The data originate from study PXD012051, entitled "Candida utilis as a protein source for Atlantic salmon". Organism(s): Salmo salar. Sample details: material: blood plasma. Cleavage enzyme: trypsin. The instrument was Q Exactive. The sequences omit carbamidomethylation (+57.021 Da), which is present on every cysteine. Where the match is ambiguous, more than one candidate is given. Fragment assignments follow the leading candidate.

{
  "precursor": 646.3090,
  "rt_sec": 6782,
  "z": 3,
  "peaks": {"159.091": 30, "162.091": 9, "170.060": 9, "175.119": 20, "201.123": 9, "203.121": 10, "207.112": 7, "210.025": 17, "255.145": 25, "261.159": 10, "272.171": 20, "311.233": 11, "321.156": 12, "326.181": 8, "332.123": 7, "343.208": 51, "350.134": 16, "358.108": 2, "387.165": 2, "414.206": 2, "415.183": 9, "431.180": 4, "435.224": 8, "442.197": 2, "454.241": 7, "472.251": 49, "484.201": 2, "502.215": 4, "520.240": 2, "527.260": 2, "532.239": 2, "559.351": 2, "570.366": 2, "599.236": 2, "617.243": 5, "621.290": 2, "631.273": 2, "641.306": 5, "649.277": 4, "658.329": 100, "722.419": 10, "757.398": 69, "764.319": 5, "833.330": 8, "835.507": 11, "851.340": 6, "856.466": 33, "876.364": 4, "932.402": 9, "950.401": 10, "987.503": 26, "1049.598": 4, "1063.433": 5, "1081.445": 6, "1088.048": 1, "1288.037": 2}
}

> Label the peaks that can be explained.
175.12 y1, 272.17 y2, 343.21 y3, 472.25 y4, 658.33 y5, 757.40 y6, 856.47 y7, 987.50 y8, 350.13 b3, 520.24 b5, 649.28 b6, 851.34 b8, 950.40 b9, 1081.45 b10, 255.15 y2-NH3, 326.18 y3-NH3, 454.24 y4-H2O, 641.31 y5-NH3, 321.16 y5-NH3 2+, 332.12 b3-H2O, 631.27 b6-H2O, 833.33 b8-H2O, 932.40 b9-H2O, 1063.43 b10-H2O, 207.11 a2, 621.29 a6, 387.17 int(WEA), 415.18 int(DIGE), 431.18 int(EDSV), 159.09 imm(W)

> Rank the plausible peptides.
FSDIGEDSVMVVWEAPR - 0.99

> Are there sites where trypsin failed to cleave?
No.